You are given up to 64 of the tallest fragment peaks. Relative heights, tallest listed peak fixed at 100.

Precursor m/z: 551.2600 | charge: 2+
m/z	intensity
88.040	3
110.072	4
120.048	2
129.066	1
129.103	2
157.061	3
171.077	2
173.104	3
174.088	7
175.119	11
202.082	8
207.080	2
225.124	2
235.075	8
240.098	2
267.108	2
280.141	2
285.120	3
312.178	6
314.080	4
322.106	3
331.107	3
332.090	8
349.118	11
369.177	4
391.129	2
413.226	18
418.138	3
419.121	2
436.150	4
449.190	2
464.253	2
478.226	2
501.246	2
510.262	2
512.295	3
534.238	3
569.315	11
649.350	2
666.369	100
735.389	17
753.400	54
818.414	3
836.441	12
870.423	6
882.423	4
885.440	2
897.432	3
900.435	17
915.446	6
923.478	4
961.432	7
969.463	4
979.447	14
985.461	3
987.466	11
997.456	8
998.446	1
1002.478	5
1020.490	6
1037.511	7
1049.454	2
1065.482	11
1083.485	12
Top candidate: NSM[Oxidation]SPGVTHR
Estimated probability: 0.99
Close rivals: none close
Chemical formula: C43H72N16O16S; Error: +2.0 ppm; Intensity explained: 69%; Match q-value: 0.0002; Neutral mass: 1100.505 Da
Peak labels:
88.040	3	?
110.072	4	H immonium
120.048	2	?
129.066	1	?
129.103	2	?
157.061	3	?
171.077	2	?
173.104	3	?
174.088	7	a2
175.119	11	y1
202.082	8	b2
207.080	2	internal SM[Oxidation]-CO
225.124	2	?
235.075	8	internal SM[Oxidation]
240.098	2	?
267.108	2	?
280.141	2	?
285.120	3	b3-CH4SO
312.178	6	y2
314.080	4	?
322.106	3	internal SM[Oxidation]S
331.107	3	b3-H2O
332.090	8	b3-NH3
349.118	11	b3
369.177	4	?
391.129	2	?
413.226	18	y3
418.138	3	b4-H2O
419.121	2	b4-NH3
436.150	4	b4
449.190	2	?
464.253	2	?
478.226	2	?
501.246	2	?
510.262	2	?
512.295	3	y4
534.238	3	?
569.315	11	y5
649.350	2	?
666.369	100	y6
735.389	17	y7-H2O
753.400	54	y7
818.414	3	?
836.441	12	y8-CH4SO
870.423	6	?
882.423	4	y8-H2O
885.440	2	?
897.432	3	?
900.435	17	y8
915.446	6	?
923.478	4	?
961.432	7	?
969.463	4	y9-H2O
979.447	14	?
985.461	3	?
987.466	11	y9
997.456	8	?
998.446	1	?
1002.478	5	?
1020.490	6	?
1037.511	7	?
1049.454	2	?
1065.482	11	?
1083.485	12	?

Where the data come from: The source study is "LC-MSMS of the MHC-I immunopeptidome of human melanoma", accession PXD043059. The biological material was derived from Homo sapiens. Tissue or cell lysis in CHAPS buffer, MHC I immunoprecipitation with W6/32 antibody beads, acid elution, C18 stage-tip peptide isolation; nanoLC-MS/MS on Orbitrap (Q Exactive HF / HF-X), positive mode, data-dependent acquisition. Peptides analyzed as is, no protease digest.